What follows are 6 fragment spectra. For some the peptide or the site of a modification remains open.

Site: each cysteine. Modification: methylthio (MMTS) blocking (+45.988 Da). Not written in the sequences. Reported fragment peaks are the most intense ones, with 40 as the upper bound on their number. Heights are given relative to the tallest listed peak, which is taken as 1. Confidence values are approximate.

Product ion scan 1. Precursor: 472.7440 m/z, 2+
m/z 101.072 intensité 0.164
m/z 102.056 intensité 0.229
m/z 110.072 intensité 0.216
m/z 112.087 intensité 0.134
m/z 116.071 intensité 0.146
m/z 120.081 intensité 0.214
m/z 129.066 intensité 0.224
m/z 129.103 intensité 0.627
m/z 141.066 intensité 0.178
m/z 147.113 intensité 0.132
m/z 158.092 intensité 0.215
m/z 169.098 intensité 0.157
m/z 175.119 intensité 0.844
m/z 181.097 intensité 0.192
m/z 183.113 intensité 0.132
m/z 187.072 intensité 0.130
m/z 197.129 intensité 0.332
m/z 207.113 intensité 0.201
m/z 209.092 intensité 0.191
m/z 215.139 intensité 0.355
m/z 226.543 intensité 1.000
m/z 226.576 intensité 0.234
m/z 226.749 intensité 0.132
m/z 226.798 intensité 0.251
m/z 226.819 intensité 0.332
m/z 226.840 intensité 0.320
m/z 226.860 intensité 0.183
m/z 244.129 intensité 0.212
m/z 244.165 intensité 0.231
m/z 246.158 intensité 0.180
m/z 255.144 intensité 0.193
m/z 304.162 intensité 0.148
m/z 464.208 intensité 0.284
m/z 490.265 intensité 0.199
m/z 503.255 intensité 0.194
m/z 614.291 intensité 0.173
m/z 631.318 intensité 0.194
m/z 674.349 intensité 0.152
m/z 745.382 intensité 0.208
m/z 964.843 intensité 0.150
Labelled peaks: none
ID: unassigned

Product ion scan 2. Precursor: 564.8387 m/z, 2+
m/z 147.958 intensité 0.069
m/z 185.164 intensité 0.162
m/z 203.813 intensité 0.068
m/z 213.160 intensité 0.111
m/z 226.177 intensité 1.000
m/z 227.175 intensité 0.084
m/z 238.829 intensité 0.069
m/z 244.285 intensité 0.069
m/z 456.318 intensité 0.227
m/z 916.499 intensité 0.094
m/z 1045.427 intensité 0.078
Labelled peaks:
185.164 → a2
213.160 → b2
456.318 → y4
916.499 → y8
ID: IVMETVPVLK
Match probability: 60%

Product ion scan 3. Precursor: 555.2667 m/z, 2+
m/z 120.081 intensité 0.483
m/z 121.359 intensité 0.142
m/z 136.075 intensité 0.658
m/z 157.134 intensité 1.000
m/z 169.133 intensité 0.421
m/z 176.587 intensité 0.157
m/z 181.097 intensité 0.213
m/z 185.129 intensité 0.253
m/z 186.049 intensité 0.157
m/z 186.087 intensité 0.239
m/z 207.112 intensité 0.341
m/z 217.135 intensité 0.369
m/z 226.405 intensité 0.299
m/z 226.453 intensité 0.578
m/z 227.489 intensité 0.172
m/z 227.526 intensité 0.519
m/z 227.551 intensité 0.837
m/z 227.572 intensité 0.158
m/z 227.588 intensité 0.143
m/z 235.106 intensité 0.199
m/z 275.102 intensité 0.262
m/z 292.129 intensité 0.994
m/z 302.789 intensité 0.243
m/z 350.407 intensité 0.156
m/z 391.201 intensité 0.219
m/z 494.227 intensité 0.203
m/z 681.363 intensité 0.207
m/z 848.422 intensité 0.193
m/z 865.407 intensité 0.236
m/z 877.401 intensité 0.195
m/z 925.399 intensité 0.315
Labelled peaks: none
ID: no peptide assigned

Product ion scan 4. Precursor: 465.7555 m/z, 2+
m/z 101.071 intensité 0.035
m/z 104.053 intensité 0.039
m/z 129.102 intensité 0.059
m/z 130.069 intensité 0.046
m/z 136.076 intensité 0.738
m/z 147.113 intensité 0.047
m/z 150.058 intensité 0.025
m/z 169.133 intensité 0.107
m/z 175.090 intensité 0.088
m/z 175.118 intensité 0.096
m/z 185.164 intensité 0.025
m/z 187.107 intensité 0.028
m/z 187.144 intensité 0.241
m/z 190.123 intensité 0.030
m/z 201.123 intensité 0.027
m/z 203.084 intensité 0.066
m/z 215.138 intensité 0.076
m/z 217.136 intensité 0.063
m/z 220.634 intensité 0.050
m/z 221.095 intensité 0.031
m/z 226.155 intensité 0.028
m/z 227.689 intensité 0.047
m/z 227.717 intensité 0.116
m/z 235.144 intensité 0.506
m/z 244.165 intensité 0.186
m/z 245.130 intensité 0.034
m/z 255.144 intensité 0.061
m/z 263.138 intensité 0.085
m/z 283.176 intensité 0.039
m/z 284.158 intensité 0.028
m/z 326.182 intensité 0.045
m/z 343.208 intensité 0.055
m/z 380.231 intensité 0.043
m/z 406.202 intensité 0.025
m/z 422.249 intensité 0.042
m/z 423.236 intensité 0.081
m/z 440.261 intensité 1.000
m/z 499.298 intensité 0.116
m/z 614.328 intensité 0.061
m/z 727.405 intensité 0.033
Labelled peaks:
136.076 → Imm-Y
175.118 → y1
220.634 → y4^2+
235.144 → a2
245.130 → b2-H2O
263.138 → b2
326.182 → y3-NH3
343.208 → y3
422.249 → y4-H2O
423.236 → y4-NH3
440.261 → y4
ID: YVLDPPAR
Match probability: 50%

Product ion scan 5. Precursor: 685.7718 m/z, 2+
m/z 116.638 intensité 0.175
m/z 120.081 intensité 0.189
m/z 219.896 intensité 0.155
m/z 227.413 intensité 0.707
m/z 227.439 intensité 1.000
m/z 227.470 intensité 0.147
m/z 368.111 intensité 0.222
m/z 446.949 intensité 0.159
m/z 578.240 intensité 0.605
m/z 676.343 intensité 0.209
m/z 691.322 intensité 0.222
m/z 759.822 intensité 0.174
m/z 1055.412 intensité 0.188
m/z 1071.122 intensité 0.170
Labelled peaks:
578.240 → y5
691.322 → y6
1055.412 → y9
ID: EWSCQLPCGQK
Match probability: 90%
Molecular formula: C56H87N15O17S4
Precursor mass error: +0.2 ppm

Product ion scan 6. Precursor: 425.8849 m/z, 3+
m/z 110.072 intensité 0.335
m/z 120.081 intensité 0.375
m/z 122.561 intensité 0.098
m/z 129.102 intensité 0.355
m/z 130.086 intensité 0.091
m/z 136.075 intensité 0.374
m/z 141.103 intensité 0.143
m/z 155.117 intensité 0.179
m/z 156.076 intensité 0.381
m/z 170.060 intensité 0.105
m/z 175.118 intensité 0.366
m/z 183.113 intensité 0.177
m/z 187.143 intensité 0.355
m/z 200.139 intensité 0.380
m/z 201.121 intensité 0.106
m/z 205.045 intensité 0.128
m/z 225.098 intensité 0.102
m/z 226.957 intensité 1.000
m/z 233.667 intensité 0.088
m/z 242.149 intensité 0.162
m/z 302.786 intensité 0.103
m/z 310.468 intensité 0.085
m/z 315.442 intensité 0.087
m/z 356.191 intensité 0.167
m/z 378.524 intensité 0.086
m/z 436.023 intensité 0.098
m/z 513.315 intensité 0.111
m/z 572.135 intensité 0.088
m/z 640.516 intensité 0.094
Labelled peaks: none
ID: unidentified

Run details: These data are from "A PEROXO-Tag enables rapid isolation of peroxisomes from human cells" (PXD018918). The biological source of the sample is Homo sapiens. The study introduces a peroxisome-targeted 3XHA epitope tag (PEROXO-Tag) and an anti-HA immunoprecipitation workflow for rapid isolation of peroxisomes from HEK293T cells, characterised by proteomics. The protease here was trypsin. Mass spectrometer used: Q Exactive HF-X.